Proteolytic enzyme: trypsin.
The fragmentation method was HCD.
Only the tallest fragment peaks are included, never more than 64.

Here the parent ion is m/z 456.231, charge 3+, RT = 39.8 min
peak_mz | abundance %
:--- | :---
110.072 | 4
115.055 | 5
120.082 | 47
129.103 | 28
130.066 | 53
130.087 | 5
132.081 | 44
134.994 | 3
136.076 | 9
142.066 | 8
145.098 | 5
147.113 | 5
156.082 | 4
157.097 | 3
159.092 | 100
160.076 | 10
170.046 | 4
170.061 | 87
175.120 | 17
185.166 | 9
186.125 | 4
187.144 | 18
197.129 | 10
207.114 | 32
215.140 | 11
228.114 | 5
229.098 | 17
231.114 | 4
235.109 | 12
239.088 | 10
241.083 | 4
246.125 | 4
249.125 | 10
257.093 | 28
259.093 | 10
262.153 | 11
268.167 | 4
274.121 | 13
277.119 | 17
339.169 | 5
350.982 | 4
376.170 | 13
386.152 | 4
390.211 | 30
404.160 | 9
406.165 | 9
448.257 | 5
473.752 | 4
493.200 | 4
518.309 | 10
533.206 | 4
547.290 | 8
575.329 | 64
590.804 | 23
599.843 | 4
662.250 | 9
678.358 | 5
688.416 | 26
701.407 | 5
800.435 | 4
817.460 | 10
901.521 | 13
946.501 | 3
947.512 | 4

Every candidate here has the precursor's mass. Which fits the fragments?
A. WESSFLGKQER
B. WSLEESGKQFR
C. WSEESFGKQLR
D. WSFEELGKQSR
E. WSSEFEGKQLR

Option D: WSFEELGKQSR. Matching b and y ions: 2 for A, 4 for B, 4 for C, 12 for D and 4 for E.

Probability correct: 0.99
Labelled peaks: 175.120 [y1]; 262.153 [y2]; 390.211 [y3]; 518.309 [y4]; 575.329 [y5]; 688.416 [y6]; 817.460 [y7]; 946.501 [y8]; 473.752 [y8^2+]; 547.290 [y9^2+]; 590.804 [y10^2+]; 274.121 [b2]; 800.435 [y7-NH3]; 246.125 [a2]; 406.165 [internal FEE]; 493.200 [internal SFEE]; 120.082 [imm(F)]; 159.092 [imm(W)]